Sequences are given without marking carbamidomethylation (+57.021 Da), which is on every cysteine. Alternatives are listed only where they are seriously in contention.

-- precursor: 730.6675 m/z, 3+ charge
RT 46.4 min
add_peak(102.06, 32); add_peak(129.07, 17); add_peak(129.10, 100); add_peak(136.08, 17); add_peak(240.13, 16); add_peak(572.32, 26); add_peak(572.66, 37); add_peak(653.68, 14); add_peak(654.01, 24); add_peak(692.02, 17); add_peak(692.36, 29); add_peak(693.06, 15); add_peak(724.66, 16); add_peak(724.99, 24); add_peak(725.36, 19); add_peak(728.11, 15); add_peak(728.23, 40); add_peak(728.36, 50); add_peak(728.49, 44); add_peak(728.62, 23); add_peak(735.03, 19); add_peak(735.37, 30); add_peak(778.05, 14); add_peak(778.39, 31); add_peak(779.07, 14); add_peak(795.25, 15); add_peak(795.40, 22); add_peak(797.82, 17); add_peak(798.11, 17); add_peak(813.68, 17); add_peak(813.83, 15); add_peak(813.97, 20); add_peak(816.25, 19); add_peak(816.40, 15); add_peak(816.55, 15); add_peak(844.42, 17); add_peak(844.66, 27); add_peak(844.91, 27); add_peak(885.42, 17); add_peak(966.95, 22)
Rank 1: EQYSCDHPPASWDWRKK
Posterior probability: 0.60
Not ruled out: another sequence or form - 0.40
Neutral mass: 2188.981 Da
Fragment matches: a1 102.06; y1-H2O 129.10; Imm-Y 136.08; precursor-H2O^3+ 724.66; precursor-NH3^3+ 724.99; y14^2+ 885.42; y15^2+ 966.95

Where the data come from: Conditions of this sample: material: tempeh; extract: SDS lysate, S-Trap tryptic peptides. The proteins were cleaved with trypsin. Acquisition details: instrument Orbitrap Exploris 480, fragmentation HCD.